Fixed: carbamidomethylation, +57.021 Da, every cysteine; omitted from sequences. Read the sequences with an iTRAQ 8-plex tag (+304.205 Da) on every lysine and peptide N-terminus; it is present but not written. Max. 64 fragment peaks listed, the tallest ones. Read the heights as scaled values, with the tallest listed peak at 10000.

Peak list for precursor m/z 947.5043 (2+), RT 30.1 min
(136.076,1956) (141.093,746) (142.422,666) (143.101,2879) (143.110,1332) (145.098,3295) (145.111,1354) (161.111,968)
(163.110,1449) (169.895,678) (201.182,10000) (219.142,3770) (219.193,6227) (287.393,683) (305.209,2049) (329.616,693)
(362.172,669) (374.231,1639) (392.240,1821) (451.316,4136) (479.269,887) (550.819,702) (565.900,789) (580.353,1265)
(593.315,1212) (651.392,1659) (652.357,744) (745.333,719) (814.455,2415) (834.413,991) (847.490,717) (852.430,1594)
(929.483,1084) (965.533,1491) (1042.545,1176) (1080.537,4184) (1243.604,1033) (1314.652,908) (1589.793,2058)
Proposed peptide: SSGGSTALDYAEK
Estimated confidence: confident
Other candidates: none in contention
Mods: only the fixed ones
Molecular formula: C67[13C]14H132N20[15N]2O29
Monoisotopic mass: 1892.9941 Da
Intensity explained: 37%
Bond coverage: 9 of 12
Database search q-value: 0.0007
Protein match: USP domain-containing protein (C7M84_010186, A0A3R7PH15)
Residues: 700-712
Protein's organism: Penaeus vannamei
Order taken from the database: S5-A7
Interpreted peaks: 136.076 imm(Y) | 305.209 tag ion | 392.240 b1 | 451.316 y1 | 479.269 b2 | 580.353 y2 | 593.315 b4 | 651.392 y3 | 814.455 y4 | 834.413 b7-H2O | 852.430 b7 | 929.483 y5 | 1080.537 b9 | 1243.604 b10 | 1314.652 b11

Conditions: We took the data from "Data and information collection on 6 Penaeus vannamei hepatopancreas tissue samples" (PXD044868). The sample was obtained from Penaeus vannamei. The protein sample was treated with trypsin for digestion. MS/MS acquired on Q Exactive HF.